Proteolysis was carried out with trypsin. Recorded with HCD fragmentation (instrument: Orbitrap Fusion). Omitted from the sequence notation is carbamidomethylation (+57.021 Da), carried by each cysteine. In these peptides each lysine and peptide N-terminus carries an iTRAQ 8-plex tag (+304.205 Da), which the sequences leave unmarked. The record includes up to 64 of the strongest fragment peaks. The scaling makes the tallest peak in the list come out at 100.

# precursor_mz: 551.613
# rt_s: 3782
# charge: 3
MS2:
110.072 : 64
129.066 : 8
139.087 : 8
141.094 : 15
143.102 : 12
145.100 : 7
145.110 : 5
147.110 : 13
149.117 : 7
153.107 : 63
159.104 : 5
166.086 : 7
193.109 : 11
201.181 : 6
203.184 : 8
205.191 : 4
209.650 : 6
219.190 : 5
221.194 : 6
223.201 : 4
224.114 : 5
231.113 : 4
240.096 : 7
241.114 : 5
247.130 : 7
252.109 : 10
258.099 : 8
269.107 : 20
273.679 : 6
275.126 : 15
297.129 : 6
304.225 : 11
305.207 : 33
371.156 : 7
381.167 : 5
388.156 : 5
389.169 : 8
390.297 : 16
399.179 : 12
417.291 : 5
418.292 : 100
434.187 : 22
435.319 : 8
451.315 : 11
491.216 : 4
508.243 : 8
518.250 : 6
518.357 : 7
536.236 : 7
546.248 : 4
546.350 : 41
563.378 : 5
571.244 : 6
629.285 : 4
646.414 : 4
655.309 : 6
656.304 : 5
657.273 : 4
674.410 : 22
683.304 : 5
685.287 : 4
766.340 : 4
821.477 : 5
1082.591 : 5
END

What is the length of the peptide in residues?
Residue count: 10.

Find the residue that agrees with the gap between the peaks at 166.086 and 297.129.
Delta = 131.043; match: methionine (M) (residue mass 131.040).

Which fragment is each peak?
166.086 [y1 +F], 297.129 [y2 +M], 434.187 [y3 +H], 571.244 [y4 +H], 685.287 [y5 +N], 418.292 [b1 +L], 546.350 [b2 +Q], 674.410 [b3 +Q], 821.477 [b4 +F], 1082.591 [b6 +FN], 390.297 [a1], 518.357 [a2], 646.414 [a3], 224.114 [int. NH-28], 241.114 [int. HM-28], 247.130 [int. HH-28], 252.109 [int. NH], 269.107 [int. HM], 275.126 [int. HH], 389.169 [int. NHH], 399.179 [int. FNH], 536.236 [int. FNHH], 546.248 [int. FFNH], 110.072 [H immonium]

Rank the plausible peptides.
LQQFFNHHMF (prob. 99%)

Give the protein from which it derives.
Myosin-2 (MYH2, Q9TV63), residues 488 to 497; it is shared, with other genes numbering 35.

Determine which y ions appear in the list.
y1, y2, y3, y4 and y5.